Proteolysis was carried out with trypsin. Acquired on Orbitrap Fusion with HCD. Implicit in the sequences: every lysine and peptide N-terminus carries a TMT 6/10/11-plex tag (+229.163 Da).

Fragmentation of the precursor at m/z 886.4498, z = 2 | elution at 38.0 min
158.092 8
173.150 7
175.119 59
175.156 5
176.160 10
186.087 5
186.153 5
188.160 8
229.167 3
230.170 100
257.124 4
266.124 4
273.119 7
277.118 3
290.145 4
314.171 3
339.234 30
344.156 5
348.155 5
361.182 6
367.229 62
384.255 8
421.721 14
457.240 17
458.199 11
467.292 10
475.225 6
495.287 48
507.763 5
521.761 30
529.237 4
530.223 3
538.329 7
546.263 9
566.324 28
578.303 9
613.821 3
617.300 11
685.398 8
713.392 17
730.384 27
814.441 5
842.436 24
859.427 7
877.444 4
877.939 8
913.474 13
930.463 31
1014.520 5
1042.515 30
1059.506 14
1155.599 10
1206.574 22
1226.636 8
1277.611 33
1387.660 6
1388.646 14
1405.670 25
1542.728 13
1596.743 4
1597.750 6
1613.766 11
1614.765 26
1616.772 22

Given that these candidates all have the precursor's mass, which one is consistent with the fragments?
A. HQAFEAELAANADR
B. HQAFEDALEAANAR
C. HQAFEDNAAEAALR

A

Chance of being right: 99%
Assigned peaks: 158.092 -> y1-NH3, 175.119 -> y1, 186.087 -> int(AN), 230.170 -> intact tag, 257.124 -> int(AAN), 273.119 -> y2-NH3, 277.118 -> int(FE), 290.145 -> y2, 314.171 -> int(AEL), 339.234 -> a1, 344.156 -> y3-NH3, 348.155 -> int(AFE), 361.182 -> y3, 367.229 -> b1, 458.199 -> y4-NH3, 467.292 -> a2, 475.225 -> y4, 495.287 -> b2, 521.761 -> b7++, 529.237 -> y5-NH3, 538.329 -> a3, 546.263 -> y5, 566.324 -> b3, 578.303 -> b8++, 613.821 -> b9++, 617.300 -> y6, 685.398 -> a4, 713.392 -> b4, 730.384 -> y7, 814.441 -> a5, 842.436 -> b5, 859.427 -> y8, 877.444 -> p-H2O++, 877.939 -> p-NH3++, 913.474 -> b6, 930.463 -> y9, 1014.520 -> a7, 1042.515 -> b7, 1059.506 -> y10, 1155.599 -> b8, 1206.574 -> y11, 1226.636 -> b9, 1277.611 -> y12, 1387.660 -> y13-H2O, 1388.646 -> y13-NH3, 1405.670 -> y13